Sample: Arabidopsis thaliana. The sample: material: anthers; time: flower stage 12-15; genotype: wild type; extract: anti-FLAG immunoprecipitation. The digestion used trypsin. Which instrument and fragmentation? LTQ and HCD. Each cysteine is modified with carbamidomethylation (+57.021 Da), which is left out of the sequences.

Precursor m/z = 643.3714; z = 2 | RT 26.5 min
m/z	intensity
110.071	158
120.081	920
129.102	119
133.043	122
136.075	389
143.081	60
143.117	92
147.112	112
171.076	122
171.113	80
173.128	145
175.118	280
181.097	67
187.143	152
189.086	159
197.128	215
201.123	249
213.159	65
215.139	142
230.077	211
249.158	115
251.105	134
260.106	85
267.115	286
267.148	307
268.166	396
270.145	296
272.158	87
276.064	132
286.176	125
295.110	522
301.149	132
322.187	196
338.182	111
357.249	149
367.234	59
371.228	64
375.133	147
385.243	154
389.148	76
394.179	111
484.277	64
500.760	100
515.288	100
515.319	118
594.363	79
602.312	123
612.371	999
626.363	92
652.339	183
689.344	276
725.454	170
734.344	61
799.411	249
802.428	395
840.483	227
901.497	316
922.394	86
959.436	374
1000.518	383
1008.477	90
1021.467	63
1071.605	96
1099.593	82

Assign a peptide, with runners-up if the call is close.
1. LTAVVISSPEAAK (prob. 99%)

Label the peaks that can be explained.
129.102 y1-H2O, 147.112 y1, 187.143 a2, 197.128 b2-H2O, 201.123 y2-NH3, 215.139 b2, 268.166 b3-H2O, 272.158 y3-NH3, 286.176 b3, 357.249 a4, 367.234 b4-H2O, 371.228 internal TAVV, 385.243 b4, 602.312 y6, 689.344 y7, 802.428 y8, 901.497 y9, 1071.605 y11
Probably co-isolated: STVCDIPPTGLK, charge 2, m/z 644.33; its peaks: 189.086 b2, 515.319 y5, 612.371 y6, 725.454 y7, 840.483 y8, 1000.518 y9